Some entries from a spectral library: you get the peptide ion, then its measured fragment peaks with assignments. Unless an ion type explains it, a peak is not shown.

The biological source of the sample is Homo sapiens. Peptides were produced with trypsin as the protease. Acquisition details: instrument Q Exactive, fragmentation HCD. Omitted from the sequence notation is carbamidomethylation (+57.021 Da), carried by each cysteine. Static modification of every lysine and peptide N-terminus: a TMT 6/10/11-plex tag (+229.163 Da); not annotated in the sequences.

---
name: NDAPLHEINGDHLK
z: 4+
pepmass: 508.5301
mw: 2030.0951
productMz: [223.155, 230.170, 239.113, 249.098, 251.150, 267.108, 313.712, 344.213, 362.183, 376.275, 380.193, 431.237, 439.240, 456.758, 459.240, 489.360, 502.281, 503.761, 513.302, 530.277, 560.303, 568.816, 577.821, 626.418, 627.330, 646.351, 703.349, 712.419, 740.414, 798.465, 912.511]
RelativeIntensity: [5, 39, 10, 5, 8, 20, 18, 11, 8, 87, 8, 10, 22, 13, 100, 71, 7, 27, 7, 95, 8, 6, 7, 17, 24, 12, 10, 28, 61, 6, 10]
ion: ["internal LH-CO", "whole tag", "internal HE-CO", "internal HE-H2O", "internal LH", "internal HE", "y3++", "b1", "internal LHE-H2O", "y1", "internal LHE", "y9+++", "b6++", "y6++", "b2", "y2", "a3", "b7++", "y7++", "b3", "b8++", "y8-H2O++", "y8++", "y3", "b4", "y9++", "b11++", "a5", "b5", "y5", "y6"]
Probability correct: 99%

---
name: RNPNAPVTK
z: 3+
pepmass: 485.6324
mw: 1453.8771
productMz: [193.639, 212.103, 230.170, 250.661, 347.695, 356.208, 376.275, 386.271, 391.727, 440.254, 477.324, 483.288, 576.392, 673.445, 694.384, 711.410, 754.452, 765.421, 782.447, 955.576]
RelativeIntensity: [13, 15, 53, 16, 12, 69, 37, 10, 22, 25, 100, 50, 42, 77, 24, 19, 34, 18, 16, 11]
ion: ["b1++", "internal NP", "whole tag", "b2++", "b4-NH3++", "b4++", "y1", "b1", "b5++", "b6++", "y2", "b2-NH3", "y3", "y4", "b4-NH3", "b4", "a5", "b5-NH3", "b5", "y7"]
Probability correct: 99%

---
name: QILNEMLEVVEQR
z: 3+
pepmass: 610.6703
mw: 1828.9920
productMz: [158.092, 175.119, 201.123, 226.083, 229.118, 230.170, 243.133, 244.093, 286.151, 303.178, 358.229, 432.220, 471.313, 531.291, 584.397, 630.358, 698.440, 759.397, 799.490, 827.483, 872.486, 958.515, 1003.528]
RelativeIntensity: [5, 22, 4, 7, 9, 18, 13, 10, 20, 36, 46, 20, 56, 29, 34, 34, 53, 37, 10, 100, 22, 29, 8]
ion: ["y1-NH3", "y1", "internal EV-CO", "internal NE-H2O", "internal EV", "whole tag", "internal LE", "internal NE", "y2-NH3", "y2", "b1", "y3", "b2", "y4", "b3", "y5", "b4", "y6", "a5", "b5", "y7", "b6", "y8"]
Probability correct: 99%